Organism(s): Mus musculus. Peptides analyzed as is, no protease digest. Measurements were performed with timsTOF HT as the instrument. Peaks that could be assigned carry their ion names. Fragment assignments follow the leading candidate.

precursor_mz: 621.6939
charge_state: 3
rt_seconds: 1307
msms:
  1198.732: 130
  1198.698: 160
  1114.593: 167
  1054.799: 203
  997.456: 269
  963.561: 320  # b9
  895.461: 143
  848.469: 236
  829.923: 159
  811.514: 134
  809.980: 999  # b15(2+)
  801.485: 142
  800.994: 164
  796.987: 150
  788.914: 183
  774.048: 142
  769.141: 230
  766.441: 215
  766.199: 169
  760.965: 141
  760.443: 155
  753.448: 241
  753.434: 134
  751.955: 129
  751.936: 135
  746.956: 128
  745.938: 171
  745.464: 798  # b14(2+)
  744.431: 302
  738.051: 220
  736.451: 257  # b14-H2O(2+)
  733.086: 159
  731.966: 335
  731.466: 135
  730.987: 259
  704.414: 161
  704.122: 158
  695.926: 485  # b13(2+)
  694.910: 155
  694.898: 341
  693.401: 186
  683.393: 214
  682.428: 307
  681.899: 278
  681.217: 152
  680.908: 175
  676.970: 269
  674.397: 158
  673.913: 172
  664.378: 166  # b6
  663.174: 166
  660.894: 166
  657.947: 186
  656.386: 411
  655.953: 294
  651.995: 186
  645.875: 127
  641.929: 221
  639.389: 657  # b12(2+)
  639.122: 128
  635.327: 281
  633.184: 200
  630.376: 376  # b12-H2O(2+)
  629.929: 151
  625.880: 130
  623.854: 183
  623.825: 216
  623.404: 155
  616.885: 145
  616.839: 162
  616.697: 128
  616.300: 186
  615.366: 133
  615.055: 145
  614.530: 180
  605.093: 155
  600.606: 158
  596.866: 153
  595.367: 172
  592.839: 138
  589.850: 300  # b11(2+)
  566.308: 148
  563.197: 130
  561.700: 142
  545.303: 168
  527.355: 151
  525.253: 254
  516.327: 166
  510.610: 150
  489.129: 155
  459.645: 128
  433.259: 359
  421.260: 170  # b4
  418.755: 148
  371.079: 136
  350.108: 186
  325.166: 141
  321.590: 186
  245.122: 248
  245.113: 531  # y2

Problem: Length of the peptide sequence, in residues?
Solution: Its length is 17 residues.

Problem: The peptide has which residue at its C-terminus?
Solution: Residue: glutamate (E).

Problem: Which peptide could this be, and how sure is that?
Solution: ALVHKDTVVKSVIVEPE
Match confidence: 0.99

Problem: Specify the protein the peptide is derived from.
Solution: Pregnancy zone protein (Pzp, Q61838), residues 904 to 920.

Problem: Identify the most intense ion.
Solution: The ion observed at m/z 809.980 is b15(2+). It represents the first 15 residues (ALVHKDTVVKSVIVE), charge 2+.

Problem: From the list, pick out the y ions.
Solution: y2.

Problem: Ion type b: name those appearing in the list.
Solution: b4, b6, b9, b11, b12, b13, b14 and b15.